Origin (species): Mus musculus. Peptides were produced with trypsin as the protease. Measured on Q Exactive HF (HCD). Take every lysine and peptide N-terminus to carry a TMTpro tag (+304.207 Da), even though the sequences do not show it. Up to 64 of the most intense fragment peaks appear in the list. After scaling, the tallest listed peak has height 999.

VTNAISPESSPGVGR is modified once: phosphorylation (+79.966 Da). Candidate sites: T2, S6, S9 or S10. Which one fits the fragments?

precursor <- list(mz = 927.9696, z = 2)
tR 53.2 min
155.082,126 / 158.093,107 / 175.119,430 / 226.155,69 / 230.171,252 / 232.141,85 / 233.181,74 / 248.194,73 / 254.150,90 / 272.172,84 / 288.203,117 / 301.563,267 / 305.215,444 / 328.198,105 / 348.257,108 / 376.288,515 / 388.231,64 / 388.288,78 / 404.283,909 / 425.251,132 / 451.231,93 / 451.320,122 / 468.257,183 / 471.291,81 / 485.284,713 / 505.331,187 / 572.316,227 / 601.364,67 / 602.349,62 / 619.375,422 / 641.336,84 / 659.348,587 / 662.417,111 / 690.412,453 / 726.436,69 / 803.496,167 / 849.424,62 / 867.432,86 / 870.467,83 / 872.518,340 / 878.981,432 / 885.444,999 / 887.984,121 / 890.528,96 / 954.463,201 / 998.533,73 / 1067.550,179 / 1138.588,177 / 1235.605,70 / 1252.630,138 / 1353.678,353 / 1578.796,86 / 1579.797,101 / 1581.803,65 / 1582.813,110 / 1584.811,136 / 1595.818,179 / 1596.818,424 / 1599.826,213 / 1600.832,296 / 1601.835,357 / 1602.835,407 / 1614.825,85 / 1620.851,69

The modification lies on S6, hence VTNAIS(ph)PESSPGVGR. ion(s): y7 at 659.348 and y9 at 885.444 | fits: S6 | does not fit: S9. ion(s): b2 at 505.331, b3 at 619.375 and b4 at 690.412 | fits: S6 | does not fit: T2. The fragment evidence, y6 at 572.316, y7 at 659.348 and y9 at 885.444, agrees with S6 but not with S10.

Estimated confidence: 85%
Runners-up: VTNAISPES(ph)SPGVGR, 10%
Fragment ions for the leading candidate: y9 (885.444), b1 (404.283), y5 (485.284), y7 (659.348), a1 (376.288), b4 (690.412), intact tag (305.215), precursor-H3PO4 2+ (878.981), y1 (175.119), b3 (619.375), y14-H3PO4 (1353.678), b6-H3PO4 (872.518), y6 (572.316), y10-H3PO4 (954.463), b2 (505.331), y5-NH3 (468.257), b7 (1067.550), y12-H3PO4 (1138.588), b5 (803.496), y13-H3PO4 (1252.630), internal-PG (155.082), a4 (662.417), y1-NH3 (158.093), internal-PGV (254.150), y9-H2O (867.432), y2 (232.141), y7-H2O (641.336), b3-H2O (601.364), y4 (388.231), b3-NH3 (602.349)